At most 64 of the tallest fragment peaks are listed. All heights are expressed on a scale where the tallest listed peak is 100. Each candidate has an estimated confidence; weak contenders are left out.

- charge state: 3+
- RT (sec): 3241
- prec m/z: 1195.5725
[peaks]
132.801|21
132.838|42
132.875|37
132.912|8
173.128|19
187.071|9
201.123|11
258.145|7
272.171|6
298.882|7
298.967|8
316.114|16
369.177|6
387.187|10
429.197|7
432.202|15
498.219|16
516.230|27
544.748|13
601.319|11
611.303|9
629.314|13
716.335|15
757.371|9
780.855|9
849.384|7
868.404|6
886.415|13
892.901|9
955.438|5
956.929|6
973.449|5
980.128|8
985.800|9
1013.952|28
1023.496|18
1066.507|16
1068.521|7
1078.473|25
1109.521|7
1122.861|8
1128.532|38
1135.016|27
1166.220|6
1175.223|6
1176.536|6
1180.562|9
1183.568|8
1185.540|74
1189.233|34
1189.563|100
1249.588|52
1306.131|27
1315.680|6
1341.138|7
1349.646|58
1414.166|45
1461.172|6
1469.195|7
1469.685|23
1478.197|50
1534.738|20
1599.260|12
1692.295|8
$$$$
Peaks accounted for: {"y2 +PR": 272.171, "y3 +C[+57.0215]": 432.202, "y8++": 544.748, "y11++ +TLE": 716.335, "y12++ +E": 780.855, "y13++ +H": 849.384, "y14++ +S": 892.901, "y15++ +Q": 956.929, "y16++ +N": 1013.952, "y17++ +E": 1078.473, "y18++ +L": 1135.016, "y19++ +T": 1185.540, "y20++ +K": 1249.588, "y21++ +L": 1306.131, "y22++ +S": 1349.646, "y23++ +E": 1414.166, "y24++ +Q": 1478.197, "y25++ +I": 1534.738, "y26++ +E": 1599.260, "y27+++ +E": 1109.521, "y28++ +G": 1692.295, "y28+++": 1128.532, "y29+++ +L": 1166.220, "b2 +SL": 201.123, "b3 +G": 258.145, "b4 +E": 387.187, "b5 +E": 516.230, "b6 +I": 629.314, "b7 +Q": 757.371, "b8 +E": 886.415, "b9 +S": 973.449, "b12 +LKT": 1315.680, "y19-H2O++": 1176.536, "y22-NH3++": 1341.138, "y24-H2O++": 1469.195, "y24-NH3++": 1469.685, "b4-H2O": 369.177, "b5-H2O": 498.219, "b6-H2O": 611.303, "b8-H2O": 868.404, "b9-H2O": 955.438, "b10-H2O": 1068.521, "a2": 173.128, "a6": 601.319, "prec-H2O+++": 1189.233, "prec-NH3+++": 1189.563, "internal-GE": 187.071, "internal-GEE": 316.114, "internal-LGEE": 429.197}
Rank 1: SLGEEIQESLKTLENQSHETLERENQEC[+57.0215]PR via the M+1 peak
Estimated confidence: 99%
Theoretical neutral mass: 3582.6856 Da; Backbone bonds with an ion: 22 of 29; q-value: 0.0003; Protein: Nestin (NES, P48681); Location: 548-577; Organism: Homo sapiens; Measured neutral mass: 3583.696 Da (M+1 peak); Order not shown by the fragments: T20-E22, R23-E27, P29-R30

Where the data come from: The sample was sourced from Homo sapiens. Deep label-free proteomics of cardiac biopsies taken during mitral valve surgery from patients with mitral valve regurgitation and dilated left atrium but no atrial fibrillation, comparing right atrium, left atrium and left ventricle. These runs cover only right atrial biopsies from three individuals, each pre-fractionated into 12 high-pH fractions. Sample conditions: material: right atrium biopsy; clinical group: mitral valve regurgitation; fraction: 10. Proteins were proteolysed with trypsin. Precursors were fragmented using HCD; instrument: Q Exactive.